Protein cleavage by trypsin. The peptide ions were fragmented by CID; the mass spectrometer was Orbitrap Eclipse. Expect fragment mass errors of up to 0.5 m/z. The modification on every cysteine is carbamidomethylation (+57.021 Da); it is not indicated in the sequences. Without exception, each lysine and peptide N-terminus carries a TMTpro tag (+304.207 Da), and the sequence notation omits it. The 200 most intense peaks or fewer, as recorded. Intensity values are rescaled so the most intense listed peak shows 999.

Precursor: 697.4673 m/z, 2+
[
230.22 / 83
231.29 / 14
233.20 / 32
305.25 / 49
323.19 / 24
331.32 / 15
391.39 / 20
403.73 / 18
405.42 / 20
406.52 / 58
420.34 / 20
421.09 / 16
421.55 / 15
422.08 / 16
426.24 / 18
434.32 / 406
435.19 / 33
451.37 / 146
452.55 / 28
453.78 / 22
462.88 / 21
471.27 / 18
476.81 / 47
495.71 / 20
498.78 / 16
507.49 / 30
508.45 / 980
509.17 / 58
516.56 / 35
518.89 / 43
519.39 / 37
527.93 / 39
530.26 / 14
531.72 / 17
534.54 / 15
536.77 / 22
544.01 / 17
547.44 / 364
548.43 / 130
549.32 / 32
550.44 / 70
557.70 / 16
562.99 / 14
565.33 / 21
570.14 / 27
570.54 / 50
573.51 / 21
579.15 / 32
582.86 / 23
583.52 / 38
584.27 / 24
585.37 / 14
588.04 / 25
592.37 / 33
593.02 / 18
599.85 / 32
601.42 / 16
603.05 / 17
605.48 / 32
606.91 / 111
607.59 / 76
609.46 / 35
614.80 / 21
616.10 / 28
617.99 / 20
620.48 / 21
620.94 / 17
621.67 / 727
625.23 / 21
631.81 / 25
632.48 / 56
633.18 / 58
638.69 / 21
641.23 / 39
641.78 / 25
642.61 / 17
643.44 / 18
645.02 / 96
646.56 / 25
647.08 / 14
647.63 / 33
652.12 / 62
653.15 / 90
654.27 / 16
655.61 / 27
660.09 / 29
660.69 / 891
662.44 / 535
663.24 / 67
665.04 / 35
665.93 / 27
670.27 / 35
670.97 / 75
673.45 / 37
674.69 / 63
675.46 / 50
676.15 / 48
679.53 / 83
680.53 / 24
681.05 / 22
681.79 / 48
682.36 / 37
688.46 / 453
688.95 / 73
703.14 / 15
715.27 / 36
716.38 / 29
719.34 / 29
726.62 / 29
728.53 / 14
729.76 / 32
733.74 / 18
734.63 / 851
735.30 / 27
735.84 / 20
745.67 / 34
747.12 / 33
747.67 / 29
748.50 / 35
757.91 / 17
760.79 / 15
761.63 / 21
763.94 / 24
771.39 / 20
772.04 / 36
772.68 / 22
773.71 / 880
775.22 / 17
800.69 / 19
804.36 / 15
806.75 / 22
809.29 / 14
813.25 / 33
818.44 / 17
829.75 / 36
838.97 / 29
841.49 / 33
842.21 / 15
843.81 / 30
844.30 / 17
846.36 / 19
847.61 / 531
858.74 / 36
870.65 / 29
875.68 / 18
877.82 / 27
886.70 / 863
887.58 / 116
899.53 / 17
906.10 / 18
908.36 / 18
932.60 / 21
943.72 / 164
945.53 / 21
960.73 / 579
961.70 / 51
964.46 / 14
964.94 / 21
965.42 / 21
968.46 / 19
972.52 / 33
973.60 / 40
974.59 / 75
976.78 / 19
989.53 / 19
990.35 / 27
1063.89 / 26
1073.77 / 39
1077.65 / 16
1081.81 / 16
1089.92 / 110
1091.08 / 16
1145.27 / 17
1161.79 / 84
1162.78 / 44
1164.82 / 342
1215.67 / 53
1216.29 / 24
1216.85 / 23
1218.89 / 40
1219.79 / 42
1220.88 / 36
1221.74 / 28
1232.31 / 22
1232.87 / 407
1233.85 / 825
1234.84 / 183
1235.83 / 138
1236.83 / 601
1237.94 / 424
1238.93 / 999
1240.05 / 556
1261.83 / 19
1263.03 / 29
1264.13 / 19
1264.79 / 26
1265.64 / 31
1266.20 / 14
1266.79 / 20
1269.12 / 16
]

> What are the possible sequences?
ELILLGK
Est. probability: 0.99

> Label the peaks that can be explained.
* 508.45 = y2
* 660.69 = b3
* 773.71 = b4
* 886.70 = b5
* 734.63 = y4
* 621.67 = y3
* 960.73 = y6
* 847.61 = y5
* 688.46 = precursor-18^2+
* 434.32 = b1
* 547.44 = b2
* 943.72 = b6
* 451.37 = y1
* 548.43 = b2 isotope
* 887.58 = b5 isotope
* 632.48 = a3
* 961.70 = y6 isotope
* 435.19 = b1 isotope
* 452.55 = y1 isotope